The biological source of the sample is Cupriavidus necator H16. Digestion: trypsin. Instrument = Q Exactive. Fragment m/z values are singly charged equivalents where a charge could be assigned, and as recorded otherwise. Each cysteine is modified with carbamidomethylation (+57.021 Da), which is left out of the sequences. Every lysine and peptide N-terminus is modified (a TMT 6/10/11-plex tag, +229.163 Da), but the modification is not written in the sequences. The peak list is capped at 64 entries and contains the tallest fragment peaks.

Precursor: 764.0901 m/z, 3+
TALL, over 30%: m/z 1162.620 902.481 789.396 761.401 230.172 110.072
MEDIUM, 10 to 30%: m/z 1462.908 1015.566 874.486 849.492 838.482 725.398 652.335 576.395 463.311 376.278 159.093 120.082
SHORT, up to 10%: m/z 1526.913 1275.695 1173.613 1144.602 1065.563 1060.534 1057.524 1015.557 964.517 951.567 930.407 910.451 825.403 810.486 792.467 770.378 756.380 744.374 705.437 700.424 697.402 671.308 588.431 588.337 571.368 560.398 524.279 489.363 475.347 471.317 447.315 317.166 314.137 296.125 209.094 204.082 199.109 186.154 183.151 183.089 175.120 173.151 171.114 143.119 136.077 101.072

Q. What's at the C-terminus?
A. Lysine, K.

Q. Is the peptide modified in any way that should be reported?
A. Yes (oxidation on M1).

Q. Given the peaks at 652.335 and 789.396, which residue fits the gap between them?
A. Between the peaks lies a gap of 137.061, matching histidine (H), for which the residue mass is 137.059.

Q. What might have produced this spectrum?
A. M[+15.9949]FQHILLPTDGSELSK
Match confidence: near certain

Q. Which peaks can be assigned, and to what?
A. 101.072 = imm. Q; 110.072 = imm. H; 120.082 = imm. F; 171.114 = PT-28 internal; 199.109 = PT internal; 230.172 = cleaved tag; 296.125 = PTD-18 internal; 314.137 = PTD internal; 376.278 = y1; 463.311 = y2; 524.279 = b2; 576.395 = y3; 588.337 = b3-64; 652.335 = b3; 705.437 = y4; 725.398 = b4-64; 761.401 = a4; 789.396 = b4; 792.467 = y5; 838.482 = b5-64; 849.492 = y6; 874.486 = a5; 902.481 = b5; 951.567 = b6-64; 964.517 = y7; 1015.557 = b6; 1065.563 = y8; 1144.602 = y9-18; 1162.620 = y9; 1275.695 = y10